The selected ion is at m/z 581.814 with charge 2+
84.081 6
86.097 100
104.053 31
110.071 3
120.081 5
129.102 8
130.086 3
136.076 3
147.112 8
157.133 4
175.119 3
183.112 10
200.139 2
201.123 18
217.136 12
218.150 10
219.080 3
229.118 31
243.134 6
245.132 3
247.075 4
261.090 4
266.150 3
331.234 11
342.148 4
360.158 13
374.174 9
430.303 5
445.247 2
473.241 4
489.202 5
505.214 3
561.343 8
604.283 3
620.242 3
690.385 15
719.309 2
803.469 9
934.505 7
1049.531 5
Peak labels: 147.112 (y1 +K), 218.150 (y2 +A), 331.234 (y3 +L), 430.303 (y4 +V), 561.343 (y5 +M), 690.385 (y6 +E), 803.469 (y7 +L), 934.505 (y8 +M), 1049.531 (y9 +D), 229.118 (b2 +ID), 360.158 (b3 +M), 473.241 (b4 +L), 129.102 (y1-H2O), 130.086 (y1-NH3), 200.139 (y2-H2O), 342.148 (b3-H2O), 201.123 (a2), 445.247 (a4), 217.136 (int(ML-CO)), 219.080 (int(DM-CO)), 243.134 (int(LE)), 245.132 (int(ML)), 247.075 (int(DM)), 261.090 (int(EM)), 374.174 (int(MLE)), 489.202 (int(DMLE)), 505.214 (int(MLEM)), 84.081 (imm K-NH3), 86.097 (imm L/I), 104.053 (imm M)
Peptide call: IDMLEMVLAK - 99%
Modifications: none
Intensity explained: 90%
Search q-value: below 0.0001
Order not fixed by the main ion series: none

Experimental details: Enzyme: trypsin. Spectrometer: Q Exactive.